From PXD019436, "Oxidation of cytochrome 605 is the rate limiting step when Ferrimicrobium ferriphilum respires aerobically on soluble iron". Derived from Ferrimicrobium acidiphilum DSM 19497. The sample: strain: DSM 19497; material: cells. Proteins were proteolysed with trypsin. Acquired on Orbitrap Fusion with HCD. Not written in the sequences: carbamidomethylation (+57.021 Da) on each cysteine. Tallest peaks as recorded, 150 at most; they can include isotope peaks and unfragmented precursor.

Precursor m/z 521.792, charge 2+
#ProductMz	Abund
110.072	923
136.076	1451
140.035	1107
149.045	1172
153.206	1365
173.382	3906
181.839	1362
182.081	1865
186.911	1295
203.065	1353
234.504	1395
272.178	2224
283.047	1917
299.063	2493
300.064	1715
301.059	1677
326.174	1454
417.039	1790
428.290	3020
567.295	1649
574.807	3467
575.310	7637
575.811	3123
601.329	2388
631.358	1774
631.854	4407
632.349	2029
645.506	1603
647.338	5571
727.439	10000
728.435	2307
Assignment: SDLGLEPIAK
Confidence: 0.90
Not ruled out: none in contention
Modifications: none
Share of listed intensity explained: 21%
Cleavages seen: 3 of 9
Source protein: Guanosine-5'-triphosphate,3'-diphosphate pyrophosphatase (gppA, A0A0D8FYW8)
Measured neutral mass: 1041.569 Da
Order not fixed by the main ion series: S1-D2, G4-E6, P7-K10
Ion assignments: 727.439 y7, 428.290 y4, 728.435 y7 isotope, 203.065 b2